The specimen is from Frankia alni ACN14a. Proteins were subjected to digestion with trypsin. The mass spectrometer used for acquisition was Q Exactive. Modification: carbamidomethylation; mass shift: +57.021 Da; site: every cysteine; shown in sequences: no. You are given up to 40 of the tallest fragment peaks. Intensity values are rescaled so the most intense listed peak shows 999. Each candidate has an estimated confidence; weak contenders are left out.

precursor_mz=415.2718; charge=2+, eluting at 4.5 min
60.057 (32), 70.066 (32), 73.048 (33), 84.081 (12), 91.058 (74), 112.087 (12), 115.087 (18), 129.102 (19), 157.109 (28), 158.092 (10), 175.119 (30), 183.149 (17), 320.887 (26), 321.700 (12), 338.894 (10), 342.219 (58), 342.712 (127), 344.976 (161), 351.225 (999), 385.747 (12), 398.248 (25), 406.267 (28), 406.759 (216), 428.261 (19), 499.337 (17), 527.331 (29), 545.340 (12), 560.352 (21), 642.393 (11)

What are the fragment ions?
84.081: Imm-K-NH3
112.087: Imm-R-NH3
129.102: y1-H2O
342.219: b6++
406.267: prec-H2O++
406.759: prec-NH3++
428.261: b4
499.337: a5
527.331: b5
560.352: y5

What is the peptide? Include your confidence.
RLSAVRK
Conf.: very high, 98%

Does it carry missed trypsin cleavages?
The chain stayed uncut after R1 and R6, which makes 2.

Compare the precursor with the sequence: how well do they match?
The m/z calculates to 415.2720, so the error is -0.4 ppm.

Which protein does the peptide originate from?
S-adenosylmethionine synthase (metK, Q0RF87), residues 159 to 165.

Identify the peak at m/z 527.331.
m/z 527.331 is identified as b5, representing the first 5 residues (RLSAV), charge 1+.